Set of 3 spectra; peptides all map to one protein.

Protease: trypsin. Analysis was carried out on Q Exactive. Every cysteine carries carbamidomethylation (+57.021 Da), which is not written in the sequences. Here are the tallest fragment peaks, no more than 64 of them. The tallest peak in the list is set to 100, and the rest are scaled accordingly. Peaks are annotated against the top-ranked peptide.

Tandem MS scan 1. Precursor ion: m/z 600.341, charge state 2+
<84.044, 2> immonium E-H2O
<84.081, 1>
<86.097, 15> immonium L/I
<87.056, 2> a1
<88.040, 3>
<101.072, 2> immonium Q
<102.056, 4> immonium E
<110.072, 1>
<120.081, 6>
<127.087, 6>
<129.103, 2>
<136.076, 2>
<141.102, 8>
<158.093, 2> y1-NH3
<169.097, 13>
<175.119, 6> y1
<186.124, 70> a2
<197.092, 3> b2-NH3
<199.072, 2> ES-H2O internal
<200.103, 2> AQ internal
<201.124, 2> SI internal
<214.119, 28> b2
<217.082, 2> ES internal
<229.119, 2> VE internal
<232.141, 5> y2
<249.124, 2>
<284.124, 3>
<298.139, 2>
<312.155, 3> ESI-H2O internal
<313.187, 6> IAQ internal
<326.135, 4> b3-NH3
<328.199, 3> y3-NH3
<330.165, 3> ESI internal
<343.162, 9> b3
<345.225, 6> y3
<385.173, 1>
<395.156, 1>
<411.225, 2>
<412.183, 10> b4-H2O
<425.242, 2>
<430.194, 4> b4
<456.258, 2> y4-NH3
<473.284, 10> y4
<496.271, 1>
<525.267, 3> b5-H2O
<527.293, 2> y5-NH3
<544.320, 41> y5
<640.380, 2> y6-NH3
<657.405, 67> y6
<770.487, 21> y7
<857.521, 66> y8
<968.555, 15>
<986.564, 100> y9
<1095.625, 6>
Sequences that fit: {"NVESIIAQLGR": "high, 99%"}

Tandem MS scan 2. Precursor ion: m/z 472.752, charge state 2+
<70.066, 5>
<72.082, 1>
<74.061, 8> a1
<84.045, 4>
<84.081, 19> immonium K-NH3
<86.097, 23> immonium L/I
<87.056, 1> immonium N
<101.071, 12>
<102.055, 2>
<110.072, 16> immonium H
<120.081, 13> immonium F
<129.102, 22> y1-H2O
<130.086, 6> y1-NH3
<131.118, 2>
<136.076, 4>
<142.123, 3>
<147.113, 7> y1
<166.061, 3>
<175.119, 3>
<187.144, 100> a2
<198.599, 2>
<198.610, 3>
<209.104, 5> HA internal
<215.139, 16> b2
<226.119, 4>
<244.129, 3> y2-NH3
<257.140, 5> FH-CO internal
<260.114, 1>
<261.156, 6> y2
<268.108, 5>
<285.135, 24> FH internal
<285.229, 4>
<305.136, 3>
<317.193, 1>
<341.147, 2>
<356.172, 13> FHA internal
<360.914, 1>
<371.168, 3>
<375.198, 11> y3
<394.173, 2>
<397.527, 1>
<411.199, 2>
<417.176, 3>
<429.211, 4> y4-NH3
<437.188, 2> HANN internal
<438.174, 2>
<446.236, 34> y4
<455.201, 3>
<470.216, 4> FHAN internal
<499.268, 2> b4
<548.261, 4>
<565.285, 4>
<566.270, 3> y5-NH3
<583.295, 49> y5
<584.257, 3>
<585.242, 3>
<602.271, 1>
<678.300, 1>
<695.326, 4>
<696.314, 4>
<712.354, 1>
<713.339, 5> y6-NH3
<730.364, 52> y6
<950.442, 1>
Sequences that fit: {"TIFHANNK": "high, 99%"}

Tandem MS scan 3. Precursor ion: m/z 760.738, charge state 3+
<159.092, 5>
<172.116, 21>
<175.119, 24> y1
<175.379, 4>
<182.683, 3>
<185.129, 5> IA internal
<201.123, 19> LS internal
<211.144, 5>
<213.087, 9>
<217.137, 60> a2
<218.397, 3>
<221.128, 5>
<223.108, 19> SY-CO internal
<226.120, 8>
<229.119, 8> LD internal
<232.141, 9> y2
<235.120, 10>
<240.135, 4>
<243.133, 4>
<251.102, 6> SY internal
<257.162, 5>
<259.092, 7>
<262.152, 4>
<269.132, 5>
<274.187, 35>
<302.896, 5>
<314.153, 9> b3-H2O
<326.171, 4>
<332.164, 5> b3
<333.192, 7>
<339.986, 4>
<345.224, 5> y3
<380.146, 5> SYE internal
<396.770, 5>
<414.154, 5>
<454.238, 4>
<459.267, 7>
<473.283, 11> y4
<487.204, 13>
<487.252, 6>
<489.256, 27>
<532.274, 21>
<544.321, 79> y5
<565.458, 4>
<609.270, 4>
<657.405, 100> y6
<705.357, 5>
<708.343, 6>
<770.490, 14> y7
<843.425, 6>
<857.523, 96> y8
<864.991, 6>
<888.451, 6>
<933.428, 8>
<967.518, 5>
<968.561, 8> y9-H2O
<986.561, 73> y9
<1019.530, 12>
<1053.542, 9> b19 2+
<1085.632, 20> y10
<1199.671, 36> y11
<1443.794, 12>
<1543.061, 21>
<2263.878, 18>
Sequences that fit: {"MLSYETLDKNVESIIAQLGR": "high, 99%"}

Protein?
Tyrosine--tRNA ligase (tyrS, A0A0B7H1I0, Treponema phagedenis).

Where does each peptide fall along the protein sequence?
MLSYETLDKNVESIIAQLGR (89-108), NVESIIAQLGR (98-108), TIFHANNK (116-123).

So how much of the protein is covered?
They account for 28 of the protein's 406 residues (7%).